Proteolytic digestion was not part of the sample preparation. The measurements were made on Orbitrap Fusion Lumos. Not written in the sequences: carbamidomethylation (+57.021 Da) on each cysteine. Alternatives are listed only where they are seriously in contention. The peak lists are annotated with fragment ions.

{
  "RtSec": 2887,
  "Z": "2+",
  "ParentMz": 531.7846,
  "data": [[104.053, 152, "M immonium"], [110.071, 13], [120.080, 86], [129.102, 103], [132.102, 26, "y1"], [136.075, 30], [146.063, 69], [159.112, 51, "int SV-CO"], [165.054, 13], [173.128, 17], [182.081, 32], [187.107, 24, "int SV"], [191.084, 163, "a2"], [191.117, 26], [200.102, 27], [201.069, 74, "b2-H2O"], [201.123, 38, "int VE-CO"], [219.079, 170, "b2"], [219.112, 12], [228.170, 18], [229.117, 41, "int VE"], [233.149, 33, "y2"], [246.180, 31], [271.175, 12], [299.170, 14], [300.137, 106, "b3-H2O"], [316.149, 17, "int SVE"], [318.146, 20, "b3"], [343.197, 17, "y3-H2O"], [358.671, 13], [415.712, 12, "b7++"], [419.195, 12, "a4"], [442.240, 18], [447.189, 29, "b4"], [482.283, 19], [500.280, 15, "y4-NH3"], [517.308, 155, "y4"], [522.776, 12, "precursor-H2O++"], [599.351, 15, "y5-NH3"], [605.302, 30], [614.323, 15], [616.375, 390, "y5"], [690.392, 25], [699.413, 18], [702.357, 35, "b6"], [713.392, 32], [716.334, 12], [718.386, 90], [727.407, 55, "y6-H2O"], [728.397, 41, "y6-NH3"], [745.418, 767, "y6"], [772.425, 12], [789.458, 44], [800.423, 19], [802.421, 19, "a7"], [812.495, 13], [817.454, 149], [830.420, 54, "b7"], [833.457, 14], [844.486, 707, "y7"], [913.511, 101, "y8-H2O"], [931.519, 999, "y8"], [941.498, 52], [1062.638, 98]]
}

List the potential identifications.
MSVEVRQTL, secure
Probably mixed in: RVADYIVKV (2+, m/z 531.82): y2 246.18, b4 442.24, b5 605.30, b6 718.39, b7 817.45